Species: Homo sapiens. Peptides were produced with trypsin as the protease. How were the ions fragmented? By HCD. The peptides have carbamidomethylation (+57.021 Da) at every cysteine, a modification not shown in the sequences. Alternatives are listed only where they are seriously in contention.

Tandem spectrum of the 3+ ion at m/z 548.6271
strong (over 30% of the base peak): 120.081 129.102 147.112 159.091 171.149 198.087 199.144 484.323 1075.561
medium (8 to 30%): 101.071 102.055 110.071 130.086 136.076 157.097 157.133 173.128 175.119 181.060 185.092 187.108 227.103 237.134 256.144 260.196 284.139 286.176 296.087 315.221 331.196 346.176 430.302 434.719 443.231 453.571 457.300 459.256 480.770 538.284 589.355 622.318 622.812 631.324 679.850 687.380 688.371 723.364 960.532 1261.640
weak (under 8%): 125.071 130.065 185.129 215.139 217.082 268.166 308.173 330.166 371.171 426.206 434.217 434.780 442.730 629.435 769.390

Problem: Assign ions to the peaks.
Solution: 147.112 = y1 +K | 260.196 = y2 +I | 430.302 = y4 +GL | 629.435 = y6 +AK | 315.221 = y6++ | 960.532 = y9 +SED | 480.770 = y9++ | 1075.561 = y10 +N[+0.9840] | 538.284 = y10++ | 1261.640 = y11 +W | 631.324 = y11++ | 679.850 = y12++ +P | 453.571 = y12+++ | 723.364 = y13++ +S | 199.144 = b2 +VV | 286.176 = b3 +S | 129.102 = y1-H2O | 130.086 = y1-NH3 | 622.318 = y11-H2O++ | 622.812 = y11-NH3++ | 268.166 = b3-H2O | 171.149 = a2 | 157.097 = SP-CO internal | 185.092 = SP internal | 187.108 = VS internal | 217.082 = SE internal | 256.144 = PW-CO internal | 284.139 = PW internal | 371.171 = SPW internal | 102.055 = E immonium | 159.091 = W immonium

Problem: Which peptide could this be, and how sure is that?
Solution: VVSPWN[+0.9840]SEDAKGLIK, very strong